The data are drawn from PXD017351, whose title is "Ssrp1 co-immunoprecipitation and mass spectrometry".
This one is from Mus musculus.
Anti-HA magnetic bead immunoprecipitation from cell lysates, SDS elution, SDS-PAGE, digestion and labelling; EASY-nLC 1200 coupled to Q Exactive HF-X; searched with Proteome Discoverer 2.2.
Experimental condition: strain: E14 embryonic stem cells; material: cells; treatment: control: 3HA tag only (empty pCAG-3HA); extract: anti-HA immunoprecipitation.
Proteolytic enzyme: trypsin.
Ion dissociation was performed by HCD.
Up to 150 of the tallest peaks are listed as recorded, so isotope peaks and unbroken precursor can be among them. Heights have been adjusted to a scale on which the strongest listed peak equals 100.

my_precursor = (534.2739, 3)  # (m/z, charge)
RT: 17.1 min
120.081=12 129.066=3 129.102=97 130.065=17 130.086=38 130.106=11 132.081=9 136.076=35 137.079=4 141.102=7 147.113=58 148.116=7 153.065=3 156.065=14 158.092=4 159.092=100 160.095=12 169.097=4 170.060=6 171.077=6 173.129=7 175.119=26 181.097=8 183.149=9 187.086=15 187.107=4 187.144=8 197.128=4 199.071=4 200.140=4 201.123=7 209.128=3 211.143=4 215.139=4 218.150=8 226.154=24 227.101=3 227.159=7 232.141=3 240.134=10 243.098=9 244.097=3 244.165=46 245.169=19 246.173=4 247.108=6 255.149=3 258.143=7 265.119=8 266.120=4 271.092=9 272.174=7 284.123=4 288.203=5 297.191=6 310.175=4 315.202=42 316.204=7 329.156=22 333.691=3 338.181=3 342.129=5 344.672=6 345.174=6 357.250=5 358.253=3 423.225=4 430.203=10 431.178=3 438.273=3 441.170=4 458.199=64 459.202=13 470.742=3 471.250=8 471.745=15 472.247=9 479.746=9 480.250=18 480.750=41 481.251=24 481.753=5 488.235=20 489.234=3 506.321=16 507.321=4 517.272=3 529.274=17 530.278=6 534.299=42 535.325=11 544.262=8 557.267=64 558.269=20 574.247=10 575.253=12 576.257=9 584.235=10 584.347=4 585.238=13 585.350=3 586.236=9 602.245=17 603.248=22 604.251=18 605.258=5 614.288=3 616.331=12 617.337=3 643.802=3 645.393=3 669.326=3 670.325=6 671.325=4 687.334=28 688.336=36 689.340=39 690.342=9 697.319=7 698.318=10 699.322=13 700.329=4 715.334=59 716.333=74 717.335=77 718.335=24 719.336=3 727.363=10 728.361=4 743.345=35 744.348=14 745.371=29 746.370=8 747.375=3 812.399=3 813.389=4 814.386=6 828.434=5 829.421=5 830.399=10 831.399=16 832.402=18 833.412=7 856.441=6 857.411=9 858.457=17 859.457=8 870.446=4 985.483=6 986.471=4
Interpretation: RGDEVWIEK[Carboxymethyl]DPAK [toss-up, 40%]; alternatively none of these [toss-up, 60%]
Annotation: 129.102 [y1-H2O+]; 130.086 [y1-NH3+]; 130.106 [y1-H2O+ isotope]; 147.113 [y1+]; 148.116 [y1+ isotope]; 159.092 [imm(W)]; 160.095 [imm(W) isotope]; 200.140 [y2-H2O+]; 201.123 [y2-NH3+]; 218.150 [y2+]; 284.123 [internal-DPA]; 297.191 [y3-H2O+]; 315.202 [y3+]; 316.204 [y3+ isotope]; 329.156 [b3+]; 430.203 [a4+]; 431.178 [internal-EK[Carboxymethyl]D]; 441.170 [b4-NH3+]; 458.199 [b4+]; 459.202 [b4+ isotope]; 529.274 [a5+]; 530.278 [a5+ isotope]; 544.262 [internal-IEK[Carboxymethyl]D]; 557.267 [b5+]; 558.269 [b5+ isotope]; 616.331 [y5+]; 617.337 [y5+ isotope]; 643.802 [b10++]; 727.363 [y6-H2O+]; 728.361 [y6-H2O+ isotope]; 743.345 [b6+]; 744.348 [b6+ isotope]; 745.371 [y6+]; 746.370 [y6+ isotope]; 747.375 [y6+ 2nd isotope]; 858.457 [y7+]; 859.457 [y7+ isotope]